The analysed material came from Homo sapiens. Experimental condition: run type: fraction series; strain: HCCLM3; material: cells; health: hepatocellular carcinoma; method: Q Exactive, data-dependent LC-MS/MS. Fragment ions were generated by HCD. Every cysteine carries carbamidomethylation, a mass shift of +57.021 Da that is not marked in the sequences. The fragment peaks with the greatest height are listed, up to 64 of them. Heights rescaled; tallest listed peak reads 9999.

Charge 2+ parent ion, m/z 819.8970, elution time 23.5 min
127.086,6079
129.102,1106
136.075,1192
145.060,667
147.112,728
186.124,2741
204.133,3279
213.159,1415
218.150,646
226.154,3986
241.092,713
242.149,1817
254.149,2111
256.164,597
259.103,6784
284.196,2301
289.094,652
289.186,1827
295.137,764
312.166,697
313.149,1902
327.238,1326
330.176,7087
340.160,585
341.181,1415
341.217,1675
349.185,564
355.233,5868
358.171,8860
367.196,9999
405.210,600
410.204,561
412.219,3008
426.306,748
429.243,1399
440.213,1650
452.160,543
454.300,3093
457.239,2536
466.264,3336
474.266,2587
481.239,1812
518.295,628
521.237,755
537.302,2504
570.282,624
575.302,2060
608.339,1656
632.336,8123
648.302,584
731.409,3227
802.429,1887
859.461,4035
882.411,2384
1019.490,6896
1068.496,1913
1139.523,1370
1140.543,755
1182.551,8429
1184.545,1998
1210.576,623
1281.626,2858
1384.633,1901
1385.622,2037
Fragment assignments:
  147.112 y1
  218.150 y2
  289.186 y3
  474.266 y5
  632.336 y7
  731.409 y8
  859.461 y10
  1019.490 y11
  1182.551 y12
  1281.626 y13
  145.060 b2
  259.103 b3
  358.171 b4
  457.239 b5
  129.102 y1-H2O
  241.092 b3-H2O
  340.160 b4-H2O
  440.213 b5-NH3
  330.176 a4
  429.243 a5
  289.094 internal CGA
  452.160 internal YCGA
  136.075 immonium Y
Proposed peptide: GSNVVYCGAVGTGQAAK
Confidence: 99%
Modified residues: only the fixed ones; Elemental formula: C68H111N21O24S; Monoisotopic mass: 1637.7832 Da; Share of listed intensity explained: 46%; Bond coverage: 12 of 16; Residues the ladder does not order: G1-S2, G8-A9, G11-T12, G13-Q14